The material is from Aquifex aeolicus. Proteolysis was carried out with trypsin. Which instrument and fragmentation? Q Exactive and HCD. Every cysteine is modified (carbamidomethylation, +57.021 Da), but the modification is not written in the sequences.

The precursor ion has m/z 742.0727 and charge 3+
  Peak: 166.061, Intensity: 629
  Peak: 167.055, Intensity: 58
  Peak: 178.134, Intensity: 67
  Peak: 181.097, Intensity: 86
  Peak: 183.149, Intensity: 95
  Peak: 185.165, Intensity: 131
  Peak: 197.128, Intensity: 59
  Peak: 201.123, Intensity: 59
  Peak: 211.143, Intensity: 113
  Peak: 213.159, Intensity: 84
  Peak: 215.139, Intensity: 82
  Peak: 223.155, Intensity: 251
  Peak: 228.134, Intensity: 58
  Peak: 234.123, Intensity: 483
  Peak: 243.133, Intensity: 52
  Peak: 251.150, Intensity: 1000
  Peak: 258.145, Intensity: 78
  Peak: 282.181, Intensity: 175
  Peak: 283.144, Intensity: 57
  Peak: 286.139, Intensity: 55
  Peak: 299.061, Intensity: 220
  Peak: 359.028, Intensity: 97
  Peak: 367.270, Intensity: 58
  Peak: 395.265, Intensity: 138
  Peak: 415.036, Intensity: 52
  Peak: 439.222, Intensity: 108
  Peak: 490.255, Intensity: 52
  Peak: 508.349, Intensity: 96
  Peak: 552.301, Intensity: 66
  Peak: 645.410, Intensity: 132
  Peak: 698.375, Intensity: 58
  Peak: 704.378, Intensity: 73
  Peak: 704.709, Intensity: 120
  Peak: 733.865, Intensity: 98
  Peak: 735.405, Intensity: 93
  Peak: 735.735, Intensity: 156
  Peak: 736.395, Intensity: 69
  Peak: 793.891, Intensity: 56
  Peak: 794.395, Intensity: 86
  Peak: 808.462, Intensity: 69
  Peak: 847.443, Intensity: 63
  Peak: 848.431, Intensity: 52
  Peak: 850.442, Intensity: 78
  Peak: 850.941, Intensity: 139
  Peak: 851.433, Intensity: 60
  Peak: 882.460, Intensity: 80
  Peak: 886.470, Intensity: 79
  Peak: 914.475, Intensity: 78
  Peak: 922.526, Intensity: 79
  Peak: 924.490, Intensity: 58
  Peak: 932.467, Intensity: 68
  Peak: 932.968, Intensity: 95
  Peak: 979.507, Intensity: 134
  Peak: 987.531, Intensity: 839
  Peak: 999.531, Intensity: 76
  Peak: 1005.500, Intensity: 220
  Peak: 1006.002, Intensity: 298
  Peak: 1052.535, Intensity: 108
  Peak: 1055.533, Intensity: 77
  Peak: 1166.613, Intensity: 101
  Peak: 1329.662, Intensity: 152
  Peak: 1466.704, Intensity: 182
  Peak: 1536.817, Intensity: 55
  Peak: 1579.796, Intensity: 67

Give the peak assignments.
- 439.222: y3 +YEK
- 552.301: y4 +L
- 922.526: y7 +LKE
- 1166.613: y9 +ED
- 1329.662: y10 +Y
- 1466.704: y11 +H
- 733.865: y11(2+)
- 1579.796: y12 +L
- 882.460: y14(2+) +AL
- 987.531: y16(2+) +PL
- 704.378: y17(3+) +H
- 251.150: b2 +IH
- 645.410: b6
- 258.145: y2-H2O
- 223.155: a2
- 736.395: prec-NH3(3+)
- 282.181: PLA internal
- 395.265: PLAL internal
- 508.349: PLALL internal
- 704.709: y17(3+)+i

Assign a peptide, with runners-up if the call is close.
  IHPLALLHYEDLKELYEK, 99%